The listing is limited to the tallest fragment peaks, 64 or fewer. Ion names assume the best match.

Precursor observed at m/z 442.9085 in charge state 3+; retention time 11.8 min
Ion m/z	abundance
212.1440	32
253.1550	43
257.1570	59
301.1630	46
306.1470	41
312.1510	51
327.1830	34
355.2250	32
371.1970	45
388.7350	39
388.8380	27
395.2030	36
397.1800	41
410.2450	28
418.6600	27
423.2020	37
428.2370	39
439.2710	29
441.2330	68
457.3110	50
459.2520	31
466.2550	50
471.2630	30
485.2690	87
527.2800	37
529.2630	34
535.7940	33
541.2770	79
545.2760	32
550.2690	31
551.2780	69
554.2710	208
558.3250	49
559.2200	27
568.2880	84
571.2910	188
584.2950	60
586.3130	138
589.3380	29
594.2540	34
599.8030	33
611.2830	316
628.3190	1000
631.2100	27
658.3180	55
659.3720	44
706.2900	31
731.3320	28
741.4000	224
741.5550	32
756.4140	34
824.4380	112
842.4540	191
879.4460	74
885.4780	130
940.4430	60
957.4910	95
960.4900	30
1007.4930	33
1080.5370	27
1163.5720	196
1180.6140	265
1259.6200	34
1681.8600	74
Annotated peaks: y6 = 628.3190, y6-NH3 = 611.2830, y11-H2O = 1180.6140, y7 = 741.4000, y5-NH3 = 554.2710, y8 = 842.4540, y5 = 571.2910, b5 = 586.3130, y8-H2O = 824.4380, y9 = 957.4910, b4 = 485.2690, b11-NH3^2+ = 568.2880, y9-NH3 = 940.4430, b2 = 257.1570, a5 = 558.3250, y7^2+ = 371.1970, y6-NH3^2+ = 306.1470, internal GND[Dehydrated]K = 397.1800, y10-NH3^2+ = 527.2800, b7 = 756.4140, y11^2+ = 599.8030
Leading candidate: KQLDTLGND[Dehydrated]KGR
Confidence: fair, 80%
Lower-ranked matches: another sequence or form - speculative, 20%

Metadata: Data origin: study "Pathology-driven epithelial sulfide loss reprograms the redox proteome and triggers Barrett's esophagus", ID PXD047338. Origin (species): Homo sapiens. Sample conditions: material: esophageal biopsy. Digestion was done with trypsin. The instrument was timsTOF Pro 2.